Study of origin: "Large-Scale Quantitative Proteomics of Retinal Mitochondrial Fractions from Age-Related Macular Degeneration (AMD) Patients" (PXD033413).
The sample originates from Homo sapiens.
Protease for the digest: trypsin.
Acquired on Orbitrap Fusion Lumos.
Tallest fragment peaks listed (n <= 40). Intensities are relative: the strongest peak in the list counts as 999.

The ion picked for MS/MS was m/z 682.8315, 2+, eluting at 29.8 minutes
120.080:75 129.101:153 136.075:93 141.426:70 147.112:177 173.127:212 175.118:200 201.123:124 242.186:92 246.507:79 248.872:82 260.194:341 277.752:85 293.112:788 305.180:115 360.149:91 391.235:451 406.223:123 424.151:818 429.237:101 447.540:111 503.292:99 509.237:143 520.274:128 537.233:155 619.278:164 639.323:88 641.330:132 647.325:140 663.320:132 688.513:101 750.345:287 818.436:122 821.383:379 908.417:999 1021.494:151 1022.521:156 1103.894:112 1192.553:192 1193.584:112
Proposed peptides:
#1 ATGNLSASC[Carbamidomethyl]GSALR (prob. 0.99)
Modified residues: carbamidomethylation on C9
Theoretical neutral mass: 1363.6514 Da
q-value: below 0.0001
Organism: Homo sapiens
Precursor neutral mass: 1363.648 Da
Order not shown by the fragments: G3-N4, G10-L13
Interpreted peaks: y1 at 175.12, y4-NH3 at 429.24, y5 at 503.29, y13++ at 647.33, y6 at 663.32, y7 at 750.35, y8 at 821.38, y9 at 908.42, y10 at 1021.49, y12 at 1192.55